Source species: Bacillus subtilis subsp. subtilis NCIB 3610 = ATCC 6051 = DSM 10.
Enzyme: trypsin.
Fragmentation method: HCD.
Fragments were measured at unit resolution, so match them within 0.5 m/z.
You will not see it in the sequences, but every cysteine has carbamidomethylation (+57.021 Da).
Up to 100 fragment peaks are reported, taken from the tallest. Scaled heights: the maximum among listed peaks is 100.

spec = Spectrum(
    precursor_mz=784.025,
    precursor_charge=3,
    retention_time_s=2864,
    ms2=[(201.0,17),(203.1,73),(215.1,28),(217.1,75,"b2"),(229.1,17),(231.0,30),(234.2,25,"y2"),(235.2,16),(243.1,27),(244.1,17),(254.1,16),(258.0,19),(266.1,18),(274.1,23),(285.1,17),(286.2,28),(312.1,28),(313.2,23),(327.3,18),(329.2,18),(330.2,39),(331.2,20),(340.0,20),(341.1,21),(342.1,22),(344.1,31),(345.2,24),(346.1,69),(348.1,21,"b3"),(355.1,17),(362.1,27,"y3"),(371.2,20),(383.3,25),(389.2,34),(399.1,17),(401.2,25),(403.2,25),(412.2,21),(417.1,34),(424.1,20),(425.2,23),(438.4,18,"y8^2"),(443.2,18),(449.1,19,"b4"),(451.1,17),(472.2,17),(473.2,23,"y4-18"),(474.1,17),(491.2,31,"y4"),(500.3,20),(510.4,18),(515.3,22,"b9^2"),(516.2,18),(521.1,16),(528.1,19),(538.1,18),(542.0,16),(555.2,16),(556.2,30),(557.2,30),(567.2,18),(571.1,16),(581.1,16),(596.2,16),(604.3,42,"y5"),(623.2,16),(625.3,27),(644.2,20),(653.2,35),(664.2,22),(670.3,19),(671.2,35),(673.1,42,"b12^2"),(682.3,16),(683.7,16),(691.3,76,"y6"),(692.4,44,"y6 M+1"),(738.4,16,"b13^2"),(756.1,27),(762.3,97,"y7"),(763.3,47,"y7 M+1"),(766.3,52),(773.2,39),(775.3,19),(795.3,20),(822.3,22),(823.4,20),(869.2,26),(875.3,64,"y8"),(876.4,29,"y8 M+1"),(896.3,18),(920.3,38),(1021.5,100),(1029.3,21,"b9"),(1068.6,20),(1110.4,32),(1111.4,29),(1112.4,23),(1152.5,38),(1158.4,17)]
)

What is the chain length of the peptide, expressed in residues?
Peptide length = 21 residues.

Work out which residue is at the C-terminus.
It is lysine (K).

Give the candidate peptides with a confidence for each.
SEMTAEHNEVDTMIASLEQSK
Posterior probability: 99%

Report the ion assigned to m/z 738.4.
The signal at m/z 738.4 corresponds to b13^2, namely the first 13 residues (SEMTAEHNEVDTM), charge 2+.

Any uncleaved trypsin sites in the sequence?
None.